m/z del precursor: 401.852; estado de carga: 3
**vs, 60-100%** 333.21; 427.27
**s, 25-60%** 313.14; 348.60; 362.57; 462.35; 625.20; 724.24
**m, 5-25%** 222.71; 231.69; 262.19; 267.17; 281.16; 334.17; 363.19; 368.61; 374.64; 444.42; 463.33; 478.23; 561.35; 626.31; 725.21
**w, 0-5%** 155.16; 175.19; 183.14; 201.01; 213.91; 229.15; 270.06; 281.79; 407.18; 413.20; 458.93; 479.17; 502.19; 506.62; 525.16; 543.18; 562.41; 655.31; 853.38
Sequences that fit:
- EASHAM(+15.99)VEASR 0.99
PTMs: oxidation on M6 | Elemental formula: C47H78N16O19S | Theoretical neutral mass: 1202.5350 Da | Bond coverage: 7 of 10 | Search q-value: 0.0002 | From protein: Methyl-accepting chemotaxis protein McpC (mcpC, P54576) | Location: 540-550 | Organism: Bacillus subtilis | Order taken from the database: E1-A2, H4-M6
Interpreted peaks:
mz,ion
175.19,y1
262.19,y2
333.21,y3
462.35,y4
231.69,y4++
561.35,y5
281.16,y5++
458.93,y8++
502.19,y9++
444.42,y4-H2O
183.14,b2-H2O
270.06,b3-H2O
407.18,b4-H2O
478.23,b5-H2O
313.14,b6-H2O++
427.27,b8-H2O++
463.33,y4 M+1
479.17,b5-H2O M+1
562.41,y5 M+1

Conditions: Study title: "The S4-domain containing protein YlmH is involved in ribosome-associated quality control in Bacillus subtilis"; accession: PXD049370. Sample source (organism): Bacillus subtilis subsp. subtilis str. 168. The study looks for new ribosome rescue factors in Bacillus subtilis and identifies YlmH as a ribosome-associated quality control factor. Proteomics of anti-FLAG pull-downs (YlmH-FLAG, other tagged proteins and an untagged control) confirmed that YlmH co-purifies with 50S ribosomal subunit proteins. Conditions of this sample: strain: 168; material: cells; medium: LB; extract: anti-FLAG affinity pull-down, in-gel tryptic digest. Protease used: trypsin. What were the spectra measured on? Q Exactive Plus. Fragment masses are of low resolution, good to about 0.5 m/z.